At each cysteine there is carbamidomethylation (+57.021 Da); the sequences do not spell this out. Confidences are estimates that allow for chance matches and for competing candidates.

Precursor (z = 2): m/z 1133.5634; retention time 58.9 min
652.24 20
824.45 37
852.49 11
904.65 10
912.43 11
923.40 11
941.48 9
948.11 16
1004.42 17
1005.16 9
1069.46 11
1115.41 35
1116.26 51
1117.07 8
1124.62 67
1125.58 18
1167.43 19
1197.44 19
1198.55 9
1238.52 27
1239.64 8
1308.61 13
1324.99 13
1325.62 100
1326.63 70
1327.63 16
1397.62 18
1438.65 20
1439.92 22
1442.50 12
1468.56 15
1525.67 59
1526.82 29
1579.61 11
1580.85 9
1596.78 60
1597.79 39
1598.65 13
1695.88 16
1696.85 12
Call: not identified
Measured neutral mass: 2265.112 Da

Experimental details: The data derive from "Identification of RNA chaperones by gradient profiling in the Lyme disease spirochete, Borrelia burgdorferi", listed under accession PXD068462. The sample was obtained from Borreliella burgdorferi. Sample conditions: run type: fraction series; strain: B31-5A4; material: cell lysate; medium: BSK-II medium; extract: glycerol gradient 10-40% fraction; fraction: fraction 7. Protease for the digest: trypsin. Data were collected with CID fragmentation on LTQ Orbitrap Velos. Fragments were measured at unit resolution, so match them within 0.5 m/z.